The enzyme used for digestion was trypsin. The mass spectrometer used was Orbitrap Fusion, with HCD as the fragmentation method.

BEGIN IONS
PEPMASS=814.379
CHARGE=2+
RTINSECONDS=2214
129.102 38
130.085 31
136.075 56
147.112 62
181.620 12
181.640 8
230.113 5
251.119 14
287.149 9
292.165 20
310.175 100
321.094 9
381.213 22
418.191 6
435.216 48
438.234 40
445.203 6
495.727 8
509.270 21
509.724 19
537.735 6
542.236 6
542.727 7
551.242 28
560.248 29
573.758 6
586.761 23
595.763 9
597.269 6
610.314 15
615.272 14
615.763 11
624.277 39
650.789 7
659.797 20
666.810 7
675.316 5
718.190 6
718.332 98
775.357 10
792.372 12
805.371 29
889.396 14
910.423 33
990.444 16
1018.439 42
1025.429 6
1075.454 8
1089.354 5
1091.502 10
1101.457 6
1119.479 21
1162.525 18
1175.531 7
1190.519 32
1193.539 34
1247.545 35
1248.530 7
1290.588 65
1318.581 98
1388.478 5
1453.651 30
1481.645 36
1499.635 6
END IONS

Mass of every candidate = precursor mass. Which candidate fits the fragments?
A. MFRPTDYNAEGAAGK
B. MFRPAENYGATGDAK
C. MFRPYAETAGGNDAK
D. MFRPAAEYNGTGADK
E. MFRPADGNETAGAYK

E fits best.

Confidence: very strong
Annotation: y1 at 147.112; y2 at 310.175; y3 at 381.213; y4 at 438.234; y5 at 509.270; y6 at 610.314; y9 at 910.423; y12 at 1193.539; y12²⁺ at 597.269; y13²⁺ at 675.316; b3 at 435.216; b6 at 718.332; b7 at 775.357; b8 at 889.396; b8²⁺ at 445.203; b9 at 1018.439; b9²⁺ at 509.724; b10 at 1119.479; b10²⁺ at 560.248; b11 at 1190.519; b11²⁺ at 595.763; b12 at 1247.545; b12²⁺ at 624.277; b13 at 1318.581; b13²⁺ at 659.797; b14 at 1481.645; y1-H2O at 129.102; y1-NH3 at 130.085; y2-H2O at 292.165; y12-H2O at 1175.531; y13-NH3²⁺ at 666.810; b3-NH3 at 418.191; b10-H2O²⁺ at 551.242; b11-H2O²⁺ at 586.761; b12-H2O²⁺ at 615.272; b12-NH3²⁺ at 615.763; b13-H2O²⁺ at 650.789; a2 at 251.119; a9 at 990.444; a11 at 1162.525; a13 at 1290.588; a14 at 1453.651; precursor-H2O²⁺ at 805.371; internal TAG at 230.113; Y immonium at 136.075